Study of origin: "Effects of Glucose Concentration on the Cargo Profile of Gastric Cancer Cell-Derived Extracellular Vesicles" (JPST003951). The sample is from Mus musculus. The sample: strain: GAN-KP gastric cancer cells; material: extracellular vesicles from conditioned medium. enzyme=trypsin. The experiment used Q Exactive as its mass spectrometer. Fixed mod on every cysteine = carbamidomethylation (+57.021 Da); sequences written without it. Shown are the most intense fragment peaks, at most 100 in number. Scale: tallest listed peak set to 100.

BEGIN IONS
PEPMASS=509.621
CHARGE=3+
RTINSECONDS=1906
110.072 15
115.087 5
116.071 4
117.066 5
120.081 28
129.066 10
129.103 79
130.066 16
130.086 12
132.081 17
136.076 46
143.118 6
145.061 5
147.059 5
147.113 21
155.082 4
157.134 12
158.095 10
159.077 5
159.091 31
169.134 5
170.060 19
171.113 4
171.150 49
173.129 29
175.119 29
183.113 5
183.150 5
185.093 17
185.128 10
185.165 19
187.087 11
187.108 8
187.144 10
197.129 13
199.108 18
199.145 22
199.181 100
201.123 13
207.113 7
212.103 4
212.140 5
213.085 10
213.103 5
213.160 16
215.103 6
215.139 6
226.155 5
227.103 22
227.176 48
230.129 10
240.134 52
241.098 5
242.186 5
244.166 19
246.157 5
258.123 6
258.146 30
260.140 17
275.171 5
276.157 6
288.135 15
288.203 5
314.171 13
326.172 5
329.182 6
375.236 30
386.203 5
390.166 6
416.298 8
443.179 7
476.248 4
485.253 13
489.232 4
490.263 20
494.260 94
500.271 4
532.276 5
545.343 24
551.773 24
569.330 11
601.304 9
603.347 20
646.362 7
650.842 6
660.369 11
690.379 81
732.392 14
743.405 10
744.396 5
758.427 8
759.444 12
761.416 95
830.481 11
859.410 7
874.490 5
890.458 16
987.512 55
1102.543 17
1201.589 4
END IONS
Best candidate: LLVVDPETDERLK
Probability: 99%
Competing matches: -
PTMs: none | Chemical formula: C67H115N17O23 | Monoisotopic mass: 1525.8352 Da | Share of listed intensity explained: 39% | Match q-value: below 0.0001 | Measured neutral mass: 1525.841 Da | Order not fixed by the main ion series: R11-L12
Assignments: a(2) = 199.181; y(6) = 761.416; y(8)^2+ = 494.260; y(1)-H2O = 129.103; y(8) = 987.512; b(2) = 227.176; y(9)^2+ = 551.773; y(4) = 545.343; y(1) = 147.113; y(9) = 1102.543; y(7) = 890.458; y(8)-H2O^2+ = 485.253; VVD internal = 314.171; y(1)-NH3 = 130.086; y(5) = 660.369; y(6)-H2O = 743.405; y(10)^2+ = 601.304; y(3) = 416.298; DPET internal = 443.179; y(11)^2+ = 650.842; y(2)-H2O = 242.186; y(6)-NH3 = 744.396